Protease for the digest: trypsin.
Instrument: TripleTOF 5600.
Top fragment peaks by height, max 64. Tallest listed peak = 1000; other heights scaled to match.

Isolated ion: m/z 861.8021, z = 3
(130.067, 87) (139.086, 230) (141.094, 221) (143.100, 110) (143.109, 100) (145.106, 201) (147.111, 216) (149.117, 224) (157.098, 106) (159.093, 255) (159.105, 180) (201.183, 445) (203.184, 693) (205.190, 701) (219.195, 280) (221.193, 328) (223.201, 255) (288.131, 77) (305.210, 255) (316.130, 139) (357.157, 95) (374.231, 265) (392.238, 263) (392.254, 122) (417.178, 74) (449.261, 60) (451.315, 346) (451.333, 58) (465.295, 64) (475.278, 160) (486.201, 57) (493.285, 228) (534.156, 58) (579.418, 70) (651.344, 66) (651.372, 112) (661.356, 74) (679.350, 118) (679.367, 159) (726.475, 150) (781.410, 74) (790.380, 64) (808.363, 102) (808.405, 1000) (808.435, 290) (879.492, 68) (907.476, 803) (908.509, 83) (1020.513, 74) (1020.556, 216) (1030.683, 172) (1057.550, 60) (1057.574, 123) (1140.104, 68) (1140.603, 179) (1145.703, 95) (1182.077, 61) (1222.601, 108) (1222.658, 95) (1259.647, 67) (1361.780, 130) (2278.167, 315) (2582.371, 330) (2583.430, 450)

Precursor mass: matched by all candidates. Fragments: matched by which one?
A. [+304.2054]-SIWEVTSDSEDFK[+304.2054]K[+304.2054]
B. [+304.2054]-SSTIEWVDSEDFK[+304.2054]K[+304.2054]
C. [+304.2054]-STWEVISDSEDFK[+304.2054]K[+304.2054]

C ([+304.2054]-STWEVISDSEDFK[+304.2054]K[+304.2054]). Matching b and y ions: 6 for A, 5 for B and 10 for C.

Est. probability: 99%
Marked peaks: {"451.32": "y(1)+", "1030.68": "y(3)+", "1145.70": "y(4)+", "1361.78": "y(6)+", "392.24": "b(1)+", "493.29": "b(2)+", "679.37": "b(3)+", "808.41": "b(4)+", "907.48": "b(5)+", "1020.56": "b(6)+", "1222.60": "b(8)+", "879.49": "y(10)-H2O++", "475.28": "b(2)-H2O+", "661.36": "b(3)-H2O+", "465.30": "a(2)+", "651.37": "a(3)+", "159.09": "Imm-W", "305.21": "intact tag"}